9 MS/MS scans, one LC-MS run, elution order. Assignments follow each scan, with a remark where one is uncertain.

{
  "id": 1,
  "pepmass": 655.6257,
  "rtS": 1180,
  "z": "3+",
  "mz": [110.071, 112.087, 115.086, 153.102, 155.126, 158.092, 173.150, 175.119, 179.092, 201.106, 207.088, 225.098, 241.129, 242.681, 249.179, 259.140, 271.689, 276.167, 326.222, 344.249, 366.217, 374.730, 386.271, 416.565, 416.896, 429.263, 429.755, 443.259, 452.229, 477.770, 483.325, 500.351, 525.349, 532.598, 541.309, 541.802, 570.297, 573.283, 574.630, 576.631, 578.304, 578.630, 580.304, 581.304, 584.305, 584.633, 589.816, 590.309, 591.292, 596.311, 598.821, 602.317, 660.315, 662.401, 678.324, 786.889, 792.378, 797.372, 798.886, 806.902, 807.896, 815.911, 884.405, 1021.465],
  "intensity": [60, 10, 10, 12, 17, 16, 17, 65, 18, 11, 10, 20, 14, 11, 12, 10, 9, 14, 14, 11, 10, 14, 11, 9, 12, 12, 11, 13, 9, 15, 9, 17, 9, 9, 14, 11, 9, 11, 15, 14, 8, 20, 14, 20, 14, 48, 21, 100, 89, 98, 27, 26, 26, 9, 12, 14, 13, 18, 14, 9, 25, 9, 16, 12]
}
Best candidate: (+229.16)-RRHS(+79.97)HSHS(+79.97)PMSTR (good, 85%); else (+229.16)-RRHS(+79.97)HSHSPMS(+79.97)TR (speculative, 5%)
Too few site-determining ions to place the modification firmly.
Matched intensity: 33% | Residues the ladder does not order: H3-S8, P9-S11
Fragment annotation (top candidate): H immonium (110.071) | R-NH3 immonium (112.087) | y1-NH3 (158.092) | y1 (175.119) | y2-NH3 (259.140) | b2²⁺ (271.689) | y2 (276.167) | b4-H3PO4²⁺ (374.730) | b1 (386.271) | b5-H3PO4²⁺ (443.259) | b2-NH3 (525.349) | y5-H2O (573.283) | y5 (591.292) | y6-H3PO4 (660.315) | b3-NH3 (662.401) | y7-H3PO4 (797.372) | y8-H3PO4 (884.405) | y9-H3PO4 (1021.465)

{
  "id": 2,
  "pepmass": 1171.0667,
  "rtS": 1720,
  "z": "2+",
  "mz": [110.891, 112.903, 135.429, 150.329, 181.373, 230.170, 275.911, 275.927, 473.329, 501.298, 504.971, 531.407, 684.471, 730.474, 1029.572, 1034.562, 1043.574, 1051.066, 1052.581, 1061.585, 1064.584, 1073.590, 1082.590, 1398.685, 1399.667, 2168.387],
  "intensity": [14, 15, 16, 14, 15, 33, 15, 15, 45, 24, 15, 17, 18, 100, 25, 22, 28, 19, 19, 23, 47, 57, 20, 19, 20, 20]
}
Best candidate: (+229.16)-DRS(+79.97)PHRSS(+79.97)PSDTRPK(+229.16) (tentative, 60%); else (+229.16)-DRSPHRS(+79.97)S(+79.97)PSDTRPK(+229.16) (speculative, 15%); else (+229.16)-DRS(+79.97)PHRS(+79.97)SPSDTRPK(+229.16) (speculative, 5%); else something else (speculative, 20%)
Too few site-determining ions to place the modification firmly.
Fragment annotation (top candidate): intact tag (230.170) | y2 (473.329) | b2 (501.298) | y4 (730.474) | y7 (1029.572)

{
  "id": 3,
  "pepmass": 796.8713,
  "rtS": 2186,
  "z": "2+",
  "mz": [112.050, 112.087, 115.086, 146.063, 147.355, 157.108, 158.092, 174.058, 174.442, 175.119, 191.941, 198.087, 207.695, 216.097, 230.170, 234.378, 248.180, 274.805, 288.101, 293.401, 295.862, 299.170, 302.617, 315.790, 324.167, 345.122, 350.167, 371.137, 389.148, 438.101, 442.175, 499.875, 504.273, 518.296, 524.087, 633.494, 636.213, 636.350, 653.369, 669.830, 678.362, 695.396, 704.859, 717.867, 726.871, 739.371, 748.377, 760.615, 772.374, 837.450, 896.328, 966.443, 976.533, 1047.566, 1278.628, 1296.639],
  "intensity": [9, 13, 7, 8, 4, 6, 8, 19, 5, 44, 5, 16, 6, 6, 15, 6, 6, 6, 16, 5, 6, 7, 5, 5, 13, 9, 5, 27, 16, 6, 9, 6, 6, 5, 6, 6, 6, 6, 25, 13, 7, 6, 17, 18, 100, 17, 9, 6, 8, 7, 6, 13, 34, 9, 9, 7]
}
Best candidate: (+42.01)-MNTAPSRPS(+79.97)PTRR (fair, 75%); else (+42.01)-MNTAPSRPSPT(+79.97)RR (speculative, 20%)
Too few site-determining ions to place the modification firmly.
Fragment annotation (top candidate): R-NH3 immonium (112.087) | a1 (146.063) | y1-H2O (157.108) | y1-NH3 (158.092) | b1 (174.058) | y1 (175.119) | b2 (288.101) | b3-H2O (371.137) | b3 (389.148) | b4-H2O (442.175) | y9-H3PO4²⁺ (518.296) | y6-H3PO4 (695.396) | b9-H3PO4 (966.443)

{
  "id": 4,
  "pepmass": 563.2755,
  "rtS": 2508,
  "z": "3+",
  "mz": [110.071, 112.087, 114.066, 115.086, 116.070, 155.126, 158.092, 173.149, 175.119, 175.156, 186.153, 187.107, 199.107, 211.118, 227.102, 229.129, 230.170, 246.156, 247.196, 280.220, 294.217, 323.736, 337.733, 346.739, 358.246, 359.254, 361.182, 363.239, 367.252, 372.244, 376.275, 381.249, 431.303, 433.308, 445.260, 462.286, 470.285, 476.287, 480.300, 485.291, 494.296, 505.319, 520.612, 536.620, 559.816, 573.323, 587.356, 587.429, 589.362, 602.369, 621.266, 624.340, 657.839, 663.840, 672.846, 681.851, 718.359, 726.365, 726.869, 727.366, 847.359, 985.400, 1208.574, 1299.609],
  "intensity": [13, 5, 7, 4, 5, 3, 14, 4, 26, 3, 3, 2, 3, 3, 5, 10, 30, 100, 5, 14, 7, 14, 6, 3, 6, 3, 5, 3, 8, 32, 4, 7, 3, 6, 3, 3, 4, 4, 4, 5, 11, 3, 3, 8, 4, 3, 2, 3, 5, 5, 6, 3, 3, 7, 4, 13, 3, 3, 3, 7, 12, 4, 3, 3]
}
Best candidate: (+229.16)-K(+229.16)SS(+79.97)PEMEDAR (firm, 98%)
Matched intensity: 53% | Residues the ladder does not order: P4-E5, M6-E7
Fragment annotation: R-NH3 immonium (112.087) | y1-NH3 (158.092) | y1 (175.119) | int(PE-CO) (199.107) | int(PE) (227.102) | y2-NH3 (229.129) | intact tag (230.170) | y2 (246.156) | b1²⁺ (294.217) | b2²⁺ (337.733) | y3 (361.182) | b3-H3PO4²⁺ (372.244) | b5-H3PO4²⁺ (485.291) | b1 (587.429) | y5 (621.266) | b8-H3PO4²⁺ (672.846) | y7 (847.359)

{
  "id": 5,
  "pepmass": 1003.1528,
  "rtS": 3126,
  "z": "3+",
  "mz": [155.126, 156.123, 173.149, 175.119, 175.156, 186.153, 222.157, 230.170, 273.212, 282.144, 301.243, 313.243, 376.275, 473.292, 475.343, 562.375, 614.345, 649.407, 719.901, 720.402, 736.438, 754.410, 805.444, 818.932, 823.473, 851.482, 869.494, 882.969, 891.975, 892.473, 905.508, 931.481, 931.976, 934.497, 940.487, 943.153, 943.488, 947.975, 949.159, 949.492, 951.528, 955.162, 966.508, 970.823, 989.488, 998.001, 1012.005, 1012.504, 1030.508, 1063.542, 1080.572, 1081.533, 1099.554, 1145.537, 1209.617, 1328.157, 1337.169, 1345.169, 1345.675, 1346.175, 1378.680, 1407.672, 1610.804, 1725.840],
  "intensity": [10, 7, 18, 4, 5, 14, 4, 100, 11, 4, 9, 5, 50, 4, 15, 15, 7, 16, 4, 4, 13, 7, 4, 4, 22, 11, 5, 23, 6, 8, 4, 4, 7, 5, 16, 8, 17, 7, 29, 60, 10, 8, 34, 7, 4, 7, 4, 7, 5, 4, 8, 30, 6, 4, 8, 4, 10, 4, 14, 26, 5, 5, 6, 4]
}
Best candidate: no peptide assigned

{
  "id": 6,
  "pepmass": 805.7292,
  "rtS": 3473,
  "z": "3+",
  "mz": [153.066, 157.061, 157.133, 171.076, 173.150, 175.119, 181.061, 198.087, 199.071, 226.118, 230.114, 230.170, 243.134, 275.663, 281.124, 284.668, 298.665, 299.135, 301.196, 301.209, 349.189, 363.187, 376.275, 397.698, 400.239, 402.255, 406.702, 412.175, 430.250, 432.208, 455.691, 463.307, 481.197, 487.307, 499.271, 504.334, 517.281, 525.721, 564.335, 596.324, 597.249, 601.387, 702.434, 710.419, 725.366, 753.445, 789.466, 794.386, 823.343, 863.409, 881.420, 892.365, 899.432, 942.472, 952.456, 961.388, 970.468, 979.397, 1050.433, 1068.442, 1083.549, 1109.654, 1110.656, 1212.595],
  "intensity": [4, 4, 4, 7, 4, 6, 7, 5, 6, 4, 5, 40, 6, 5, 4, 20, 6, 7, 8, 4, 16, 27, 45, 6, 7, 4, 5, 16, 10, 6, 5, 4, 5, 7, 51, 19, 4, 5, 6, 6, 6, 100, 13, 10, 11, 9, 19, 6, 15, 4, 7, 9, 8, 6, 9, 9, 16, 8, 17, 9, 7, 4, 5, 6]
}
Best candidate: (+229.16)-AES(+79.97)PESSAIESTQSTPQK(+229.16) (firm, 99%)
Matched intensity: 63% | Residues the ladder does not order: P4-E5, S6-A8, I9-Q13
Fragment annotation: int(PQ) (226.118) | int(TQ) (230.114) | intact tag (230.170) | int(IE) (243.134) | y3²⁺ (301.196) | b1 (301.209) | y1 (376.275) | a2 (402.255) | b2 (430.250) | y2-NH3 (487.307) | b3-H3PO4 (499.271) | y2 (504.334) | b4-H3PO4 (596.324) | b3 (597.249) | y3 (601.387) | y4 (702.434) | b5-H3PO4 (725.366) | y5 (789.466) | b5 (823.343) | b6-H2O (892.365) | b7-H3PO4 (899.432) | b8-H3PO4 (970.468) | b7-H2O (979.397) | b8-H2O (1050.433) | b8 (1068.442) | b9-H3PO4 (1083.549) | b10-H3PO4 (1212.595)

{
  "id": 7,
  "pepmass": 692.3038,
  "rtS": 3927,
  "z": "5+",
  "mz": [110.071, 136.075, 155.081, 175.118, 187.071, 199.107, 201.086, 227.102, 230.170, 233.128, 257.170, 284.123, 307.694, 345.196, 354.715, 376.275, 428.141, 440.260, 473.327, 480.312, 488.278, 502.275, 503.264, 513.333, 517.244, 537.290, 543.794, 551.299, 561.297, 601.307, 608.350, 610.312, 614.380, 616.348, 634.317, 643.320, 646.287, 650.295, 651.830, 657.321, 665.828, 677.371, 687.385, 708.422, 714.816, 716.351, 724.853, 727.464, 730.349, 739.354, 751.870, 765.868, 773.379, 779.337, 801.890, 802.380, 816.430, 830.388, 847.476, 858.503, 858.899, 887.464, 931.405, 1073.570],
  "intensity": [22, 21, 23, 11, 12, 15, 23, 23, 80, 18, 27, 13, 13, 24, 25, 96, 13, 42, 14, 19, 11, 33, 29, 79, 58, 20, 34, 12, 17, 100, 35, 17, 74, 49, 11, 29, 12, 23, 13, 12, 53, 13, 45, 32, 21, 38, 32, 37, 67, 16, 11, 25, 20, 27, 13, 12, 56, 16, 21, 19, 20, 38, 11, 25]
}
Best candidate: (+229.16)-DGDEK(+229.16)T(+79.97)DEEAEGPYS(+79.97)DNEMLTHK(+229.16) (firm, 99%)
Matched intensity: 62% | Residues the ladder does not order: G2-D3, T6-D7, A10-D16, N17-E18
Fragment annotation: H immonium (110.071) | Y immonium (136.075) | int(GP) (155.081) | int(EG) (187.071) | int(EA) (201.086) | intact tag (230.170) | y2²⁺ (257.170) | int(EGP) (284.123) | y3²⁺ (307.694) | b1 (345.196) | y1 (376.275) | b5²⁺ (502.275) | y2 (513.333) | b3 (517.244) | b6-H3PO4²⁺ (543.794) | y7²⁺ (551.299) | b7-H3PO4²⁺ (601.307) | y3 (614.380) | y9-H3PO4²⁺ (643.320) | b4 (646.287) | b7²⁺ (650.295) | b8-H3PO4²⁺ (665.828) | b8²⁺ (714.816) | y10-H3PO4²⁺ (724.853) | y4 (727.464) | b9-H3PO4²⁺ (730.349) | b10-H3PO4²⁺ (765.868) | y11-H3PO4²⁺ (773.379) | b9²⁺ (779.337) | y12-H3PO4²⁺ (801.890) | b11-H3PO4²⁺ (830.388) | y5 (858.503) | b12-H3PO4²⁺ (858.899)

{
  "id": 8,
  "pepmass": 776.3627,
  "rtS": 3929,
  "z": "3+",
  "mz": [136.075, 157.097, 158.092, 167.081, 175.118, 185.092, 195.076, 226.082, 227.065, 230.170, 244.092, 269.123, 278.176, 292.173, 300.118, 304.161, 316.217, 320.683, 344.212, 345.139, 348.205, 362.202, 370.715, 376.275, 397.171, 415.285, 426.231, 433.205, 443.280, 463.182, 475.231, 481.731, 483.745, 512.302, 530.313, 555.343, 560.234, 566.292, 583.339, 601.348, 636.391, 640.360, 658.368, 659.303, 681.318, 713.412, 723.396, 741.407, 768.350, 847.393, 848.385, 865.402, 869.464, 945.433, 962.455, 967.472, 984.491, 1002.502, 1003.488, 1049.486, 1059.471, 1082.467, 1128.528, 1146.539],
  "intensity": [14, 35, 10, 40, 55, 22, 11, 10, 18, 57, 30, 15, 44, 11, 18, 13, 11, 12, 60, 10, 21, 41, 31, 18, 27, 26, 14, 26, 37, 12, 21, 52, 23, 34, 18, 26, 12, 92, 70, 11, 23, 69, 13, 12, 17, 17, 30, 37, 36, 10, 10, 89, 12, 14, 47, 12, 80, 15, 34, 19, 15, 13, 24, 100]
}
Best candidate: (+229.16)-NVSAGT(+79.97)QDVPSPPSDYVER (fair, 65%); else (+229.16)-NVS(+79.97)AGTQDVPSPPSDYVER (speculative, 35%)
Too few site-determining ions to place the modification firmly.
Fragment annotation (top candidate): Y immonium (136.075) | int(PS-CO) (157.097) | y1-NH3 (158.092) | int(PS-H2O) (167.081) | y1 (175.118) | int(PS) (185.092) | intact tag (230.170) | int(QD) (244.092) | int(PSD) (300.118) | y2 (304.161) | a1 (316.217) | b1 (344.212) | int(PPSD) (397.171) | a2 (415.285) | y7²⁺ (433.205) | b2 (443.280) | int(PSDY) (463.182) | y8²⁺ (481.731) | b3-H2O (512.302) | b3 (530.313) | int(PPSDY) (560.234) | y4 (566.292) | b4-H2O (583.339) | b4 (601.348) | b5-H2O (640.360) | b5 (658.368) | int(PPSDYV) (659.303) | y5 (681.318) | b6-H3PO4 (741.407) | y6 (768.350) | y7-H2O (847.393) | y7 (865.402) | b7-H3PO4 (869.464) | y8-NH3 (945.433) | y8 (962.455) | b8-H3PO4 (984.491) | y9 (1049.486) | b8 (1082.467) | y10-H2O (1128.528) | y10 (1146.539)

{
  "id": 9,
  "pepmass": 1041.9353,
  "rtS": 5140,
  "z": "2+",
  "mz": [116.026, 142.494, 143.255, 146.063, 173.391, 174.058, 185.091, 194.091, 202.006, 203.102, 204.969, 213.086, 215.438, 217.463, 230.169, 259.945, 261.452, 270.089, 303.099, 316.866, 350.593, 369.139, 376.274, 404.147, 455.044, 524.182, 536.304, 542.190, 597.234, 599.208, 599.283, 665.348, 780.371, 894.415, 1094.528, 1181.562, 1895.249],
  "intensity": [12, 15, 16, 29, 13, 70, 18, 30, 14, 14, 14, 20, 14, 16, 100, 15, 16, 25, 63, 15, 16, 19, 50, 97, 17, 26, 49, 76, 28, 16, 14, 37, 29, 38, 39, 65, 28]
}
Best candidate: (+42.01)-METSS(+79.97)MLSSLNDEC(+57.02)K(+229.16) (fair, 70%); else (+42.01)-METS(+79.97)SMLSSLNDEC(+57.02)K(+229.16) (speculative, 25%)
Too few site-determining ions to place the modification firmly.
Fragment annotation (top candidate): a1 (146.063) | b1 (174.058) | intact tag (230.169) | b2 (303.099) | y1 (376.274) | b3 (404.147) | y2 (536.304) | y3 (665.348) | y4 (780.371) | y5 (894.415) | y7 (1094.528) | y8 (1181.562)

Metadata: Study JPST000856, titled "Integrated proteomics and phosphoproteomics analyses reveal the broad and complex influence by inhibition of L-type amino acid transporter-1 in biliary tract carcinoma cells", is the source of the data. This sample is of Homo sapiens origin. Experimental condition: strain: HuCCT1; material: biliary tract cancer cells; extract: IMAC phosphopeptide enrichment. Proteins were digested with trypsin. Instrument used: Q Exactive.